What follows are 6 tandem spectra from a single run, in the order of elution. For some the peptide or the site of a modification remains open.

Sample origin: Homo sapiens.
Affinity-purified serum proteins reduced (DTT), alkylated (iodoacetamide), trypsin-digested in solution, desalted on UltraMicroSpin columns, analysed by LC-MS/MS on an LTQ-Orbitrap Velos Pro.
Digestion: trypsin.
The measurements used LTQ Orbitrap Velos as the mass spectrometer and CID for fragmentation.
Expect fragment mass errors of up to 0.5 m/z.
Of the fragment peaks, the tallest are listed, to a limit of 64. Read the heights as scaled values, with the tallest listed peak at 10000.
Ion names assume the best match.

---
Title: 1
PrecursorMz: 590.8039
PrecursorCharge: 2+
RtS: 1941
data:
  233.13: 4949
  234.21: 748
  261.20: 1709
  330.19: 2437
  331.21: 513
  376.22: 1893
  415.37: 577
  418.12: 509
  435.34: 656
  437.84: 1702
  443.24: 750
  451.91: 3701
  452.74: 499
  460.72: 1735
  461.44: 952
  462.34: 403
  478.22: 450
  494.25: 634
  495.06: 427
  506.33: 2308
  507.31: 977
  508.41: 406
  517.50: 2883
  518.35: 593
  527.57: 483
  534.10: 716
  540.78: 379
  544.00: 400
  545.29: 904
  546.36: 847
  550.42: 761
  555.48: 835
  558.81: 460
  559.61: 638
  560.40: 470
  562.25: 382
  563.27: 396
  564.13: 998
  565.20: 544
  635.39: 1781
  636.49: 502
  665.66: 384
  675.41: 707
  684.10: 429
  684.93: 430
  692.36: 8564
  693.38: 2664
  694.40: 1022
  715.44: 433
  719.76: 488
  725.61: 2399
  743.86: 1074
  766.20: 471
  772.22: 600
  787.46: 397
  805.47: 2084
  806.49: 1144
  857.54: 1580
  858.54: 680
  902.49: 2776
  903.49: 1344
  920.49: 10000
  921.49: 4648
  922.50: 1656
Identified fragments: {"233.13": "a2", "261.20": "b2", "376.22": "b3", "435.34": "y3", "451.91": "y8-H2O 2+", "460.72": "y8 2+", "506.33": "y4", "507.31": "y4 iso1", "517.50": "y9 2+", "546.36": "b5", "635.39": "y5", "636.49": "y5 iso1", "675.41": "b6", "692.36": "y6", "693.38": "y6 iso1", "787.46": "y7-H2O", "805.47": "y7", "806.49": "y7 iso1", "902.49": "y8-H2O", "920.49": "y8", "921.49": "y8 iso1"}
Potential peptides:
1) FIS(+27.99)LGEAC(+57.02)KK - 0.90
Chemical formula: C52H85N13O16S
Bond coverage: 7 of 9
From protein: Complement C3 (C3, P01024)
Residues: 713-722
Organism: Homo sapiens

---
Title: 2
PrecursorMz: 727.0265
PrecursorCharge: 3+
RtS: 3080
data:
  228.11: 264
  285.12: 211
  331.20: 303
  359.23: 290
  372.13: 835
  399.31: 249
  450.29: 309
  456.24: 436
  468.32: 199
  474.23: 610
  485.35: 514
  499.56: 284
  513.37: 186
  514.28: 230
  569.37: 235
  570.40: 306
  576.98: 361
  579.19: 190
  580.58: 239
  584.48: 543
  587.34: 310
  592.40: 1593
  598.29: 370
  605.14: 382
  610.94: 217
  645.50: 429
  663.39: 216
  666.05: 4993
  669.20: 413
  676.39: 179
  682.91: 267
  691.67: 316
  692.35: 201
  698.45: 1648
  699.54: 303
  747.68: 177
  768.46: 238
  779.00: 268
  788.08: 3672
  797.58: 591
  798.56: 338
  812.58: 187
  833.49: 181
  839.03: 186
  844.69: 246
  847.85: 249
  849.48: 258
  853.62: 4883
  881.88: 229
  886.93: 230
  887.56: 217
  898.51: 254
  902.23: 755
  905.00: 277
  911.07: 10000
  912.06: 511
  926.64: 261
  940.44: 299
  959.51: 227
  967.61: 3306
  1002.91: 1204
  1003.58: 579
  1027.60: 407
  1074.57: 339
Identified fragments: {"228.11": "b3-H2O", "359.23": "b4", "372.13": "y4", "399.31": "y8 2+", "456.24": "b5-H2O", "474.23": "b5", "485.35": "y5", "514.28": "y10 2+", "584.48": "y6", "587.34": "b6-H2O", "592.40": "y11 2+", "666.05": "y12 2+", "698.45": "y7", "699.54": "y7 iso1", "788.08": "y14 2+", "797.58": "y8", "849.48": "b8", "853.62": "y15 2+", "911.07": "y16 2+", "926.64": "y9", "967.61": "y17 2+", "1002.91": "y18 2+", "1027.60": "y10"}
Potential peptides:
1) SSALDMEN(+0.98)FRTEVNVLPGAK - 0.90
Chemical formula: C93H151N25O33S
Bond coverage: 14 of 19
From protein: Inter-alpha-trypsin inhibitor heavy chain H2 (ITIH2, P19823)
Residues: 157-176
Organism: Homo sapiens

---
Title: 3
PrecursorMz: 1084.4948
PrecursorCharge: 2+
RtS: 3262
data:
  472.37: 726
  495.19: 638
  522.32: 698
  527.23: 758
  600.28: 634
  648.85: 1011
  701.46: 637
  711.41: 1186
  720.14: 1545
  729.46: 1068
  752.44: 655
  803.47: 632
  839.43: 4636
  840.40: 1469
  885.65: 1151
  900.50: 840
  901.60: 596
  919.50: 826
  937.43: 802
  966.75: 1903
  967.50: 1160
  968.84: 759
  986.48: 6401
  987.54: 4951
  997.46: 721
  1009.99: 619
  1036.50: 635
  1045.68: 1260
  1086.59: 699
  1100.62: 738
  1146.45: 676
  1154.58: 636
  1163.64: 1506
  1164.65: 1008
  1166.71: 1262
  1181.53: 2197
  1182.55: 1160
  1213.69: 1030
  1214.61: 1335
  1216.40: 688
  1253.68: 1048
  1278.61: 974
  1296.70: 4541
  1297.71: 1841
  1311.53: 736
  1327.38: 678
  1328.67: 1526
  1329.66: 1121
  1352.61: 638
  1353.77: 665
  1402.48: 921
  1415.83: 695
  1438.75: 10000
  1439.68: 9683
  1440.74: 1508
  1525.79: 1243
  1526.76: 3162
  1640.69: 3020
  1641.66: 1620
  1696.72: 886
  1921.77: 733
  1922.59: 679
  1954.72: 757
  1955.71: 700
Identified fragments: {"522.32": "y4", "527.23": "b4", "720.14": "y12 2+", "729.46": "b6", "752.44": "y6", "839.43": "y7", "840.40": "y7 iso1", "885.65": "y15 2+", "937.43": "b8-NH3", "986.48": "y8", "987.54": "y8 iso1", "1163.64": "b10-H2O", "1164.65": "b10-H2O iso1", "1181.53": "b10", "1182.55": "b10 iso1", "1213.69": "y10", "1311.53": "b11-NH3", "1328.67": "b11", "1329.66": "b11 iso1", "1438.75": "y12", "1439.68": "y12 iso1", "1525.79": "y13", "1640.69": "y14", "1641.66": "y14 iso1", "1921.77": "b16", "1922.59": "b16 iso1"}
Potential peptides:
1) AYYEN(+0.98)SPQQVFSTEFEVK as its M+1 isotope - 0.80
2) AYYENSPQQ(+0.98)VFSTEFEVK as its M+1 isotope - 0.10
From protein: Complement C3 (C3, P01024)
Residues: 208-225
Organism: Homo sapiens

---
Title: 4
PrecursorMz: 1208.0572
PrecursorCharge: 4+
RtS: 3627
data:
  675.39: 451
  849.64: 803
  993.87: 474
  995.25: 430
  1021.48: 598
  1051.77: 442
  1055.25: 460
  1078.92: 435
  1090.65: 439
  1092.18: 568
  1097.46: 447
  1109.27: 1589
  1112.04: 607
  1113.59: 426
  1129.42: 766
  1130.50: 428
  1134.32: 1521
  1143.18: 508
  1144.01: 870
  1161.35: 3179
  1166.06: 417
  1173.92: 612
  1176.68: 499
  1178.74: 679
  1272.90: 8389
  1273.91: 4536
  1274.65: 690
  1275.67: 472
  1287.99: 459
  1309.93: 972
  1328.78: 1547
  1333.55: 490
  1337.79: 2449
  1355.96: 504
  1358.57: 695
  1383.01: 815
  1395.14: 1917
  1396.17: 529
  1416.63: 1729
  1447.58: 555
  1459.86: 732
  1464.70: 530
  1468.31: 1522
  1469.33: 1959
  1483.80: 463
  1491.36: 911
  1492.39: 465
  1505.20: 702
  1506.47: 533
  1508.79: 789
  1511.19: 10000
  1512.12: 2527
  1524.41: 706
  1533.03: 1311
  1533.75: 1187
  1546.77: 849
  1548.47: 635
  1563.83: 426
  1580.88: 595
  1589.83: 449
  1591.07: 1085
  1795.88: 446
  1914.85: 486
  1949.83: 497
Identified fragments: {"1143.18": "b19 2+", "1161.35": "y9", "1272.90": "y21 2+", "1328.78": "y32 3+ or y22-H2O 2+", "1337.79": "y22 2+", "1383.01": "y33 3+", "1395.14": "y23 2+", "1416.63": "y34 3+", "1511.19": "y37 3+", "1533.03": "y25 2+", "1589.83": "y26 2+"}
Potential peptides:
1) AVQPGETYTYKWNILEFDEPTEN(+0.98)DAQC(+57.02)LTRPYYSDVDIMR - 0.60
2) AVQPGETYTYKWNILEFDEPTENDAQ(+0.98)C(+57.02)LTRPYYSDVDIMR - 0.25

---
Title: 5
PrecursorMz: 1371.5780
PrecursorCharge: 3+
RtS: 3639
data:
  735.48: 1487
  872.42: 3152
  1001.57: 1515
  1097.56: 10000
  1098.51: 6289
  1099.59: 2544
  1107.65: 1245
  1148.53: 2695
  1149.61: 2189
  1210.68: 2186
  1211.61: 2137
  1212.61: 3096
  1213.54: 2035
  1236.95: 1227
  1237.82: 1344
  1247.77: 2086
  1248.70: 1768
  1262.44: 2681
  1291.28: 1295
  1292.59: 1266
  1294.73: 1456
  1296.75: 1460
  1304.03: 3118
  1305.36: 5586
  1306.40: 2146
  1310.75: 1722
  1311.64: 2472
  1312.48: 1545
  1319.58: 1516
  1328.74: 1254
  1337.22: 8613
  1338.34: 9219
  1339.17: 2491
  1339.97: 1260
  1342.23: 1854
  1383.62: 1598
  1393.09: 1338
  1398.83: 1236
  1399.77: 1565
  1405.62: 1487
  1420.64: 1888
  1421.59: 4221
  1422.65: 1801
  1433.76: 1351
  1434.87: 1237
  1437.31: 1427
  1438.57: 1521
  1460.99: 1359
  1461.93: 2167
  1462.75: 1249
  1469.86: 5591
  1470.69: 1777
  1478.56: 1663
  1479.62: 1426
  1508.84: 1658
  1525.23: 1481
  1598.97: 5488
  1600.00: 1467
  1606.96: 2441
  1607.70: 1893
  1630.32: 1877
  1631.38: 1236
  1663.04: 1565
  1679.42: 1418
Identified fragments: {"1212.61": "y30 3+", "1311.64": "b9", "1337.22": "y23 2+", "1383.62": "y11", "1421.59": "b10-H2O", "1422.65": "b10-H2O iso1", "1469.86": "y25 2+", "1607.70": "y27 2+"}
Potential peptides:
1) QYWEYQ(+0.98)FQHQPSQEEC(+57.02)EGSSLSAVFEHFAMM(+15.99)Q(+0.98)R - 0.20
2) Q(+0.98)YWEYQFQHQPSQEEC(+57.02)EGSSLSAVFEHFAMM(+15.99)Q(+0.98)R - 0.15
3) QYWEYQFQHQPSQ(+0.98)EEC(+57.02)EGSSLSAVFEHFAMM(+15.99)Q(+0.98)R - 0.10
4) QYWEYQFQ(+0.98)HQPSQEEC(+57.02)EGSSLSAVFEHFAMM(+15.99)Q(+0.98)R - 0.05

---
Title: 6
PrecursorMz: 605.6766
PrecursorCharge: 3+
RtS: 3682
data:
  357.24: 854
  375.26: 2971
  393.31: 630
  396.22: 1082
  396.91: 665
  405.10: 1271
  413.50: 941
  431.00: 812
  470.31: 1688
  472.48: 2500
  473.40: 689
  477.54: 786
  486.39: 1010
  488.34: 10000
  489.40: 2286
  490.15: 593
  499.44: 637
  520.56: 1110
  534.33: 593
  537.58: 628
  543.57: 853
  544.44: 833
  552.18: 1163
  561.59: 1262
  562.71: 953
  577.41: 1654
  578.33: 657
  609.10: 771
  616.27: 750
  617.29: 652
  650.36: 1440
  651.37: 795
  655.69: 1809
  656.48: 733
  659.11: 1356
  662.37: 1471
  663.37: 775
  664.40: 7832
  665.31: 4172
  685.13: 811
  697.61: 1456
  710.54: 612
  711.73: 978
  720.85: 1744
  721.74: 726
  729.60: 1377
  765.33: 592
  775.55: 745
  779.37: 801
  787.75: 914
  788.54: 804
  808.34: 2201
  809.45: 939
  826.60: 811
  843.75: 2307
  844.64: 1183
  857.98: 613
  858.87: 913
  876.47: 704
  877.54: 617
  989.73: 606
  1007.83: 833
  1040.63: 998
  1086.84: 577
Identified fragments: {"357.24": "y3-H2O", "375.26": "y3", "470.31": "y8 2+ or y4-H2O", "486.39": "b8-H2O 2+", "488.34": "y4", "489.40": "y4 iso1", "499.44": "b4", "577.41": "y10 2+", "659.11": "y11 2+", "662.37": "b5", "663.37": "b5 iso1", "664.40": "b11 2+", "720.85": "b12 2+", "729.60": "y6", "775.55": "b6", "787.75": "y13 2+", "826.60": "y7", "876.47": "b7", "989.73": "b8", "1040.63": "y9"}
Potential peptides:
1) KLWAYLTIN(-17.03)QLLAER - 0.70